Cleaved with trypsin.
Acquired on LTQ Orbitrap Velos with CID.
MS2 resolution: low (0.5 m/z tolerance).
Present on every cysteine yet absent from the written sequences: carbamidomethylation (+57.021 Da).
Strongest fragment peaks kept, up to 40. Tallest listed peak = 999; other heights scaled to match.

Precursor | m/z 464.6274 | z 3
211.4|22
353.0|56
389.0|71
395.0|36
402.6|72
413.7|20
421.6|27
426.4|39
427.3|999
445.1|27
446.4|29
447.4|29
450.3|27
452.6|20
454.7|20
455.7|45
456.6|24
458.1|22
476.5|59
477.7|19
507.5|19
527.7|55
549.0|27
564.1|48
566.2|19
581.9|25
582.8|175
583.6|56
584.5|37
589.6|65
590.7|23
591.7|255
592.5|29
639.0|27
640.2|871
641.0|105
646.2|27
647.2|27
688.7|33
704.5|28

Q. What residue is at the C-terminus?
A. K, that is, lysine.

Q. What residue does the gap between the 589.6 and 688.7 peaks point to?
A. The separation is 99.1, consistent with valine (V) at residue mass 99.1.

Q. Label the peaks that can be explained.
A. 211.4 b2, 427.3 y11(3+), 476.5 y4, 477.7 y4 M+1, 527.7 y9(2+), 564.1 b10(2+), 582.8 y10-H2O(2+), 589.6 y5, 590.7 y5 M+1, 591.7 y10(2+), 640.2 y11(2+), 688.7 y6, 704.5 b6

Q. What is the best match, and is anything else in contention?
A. LPQVEHVLPLLK[+6.0201] (confidence 99%)

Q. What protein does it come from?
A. Exosome RNA helicase MTR4 (MTREX, P42285), residues 438 to 449.

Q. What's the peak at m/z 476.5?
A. At m/z 476.5: y4, corresponding to the last 4 residues (PLLK), charge 1+.

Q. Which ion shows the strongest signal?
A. The ion y11(3+) accounts for m/z 427.3: the last 11 residues (PQVEHVLPLLK), charge 3+.

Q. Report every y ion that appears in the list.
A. y4, y5, y6, y9, y10 and y11.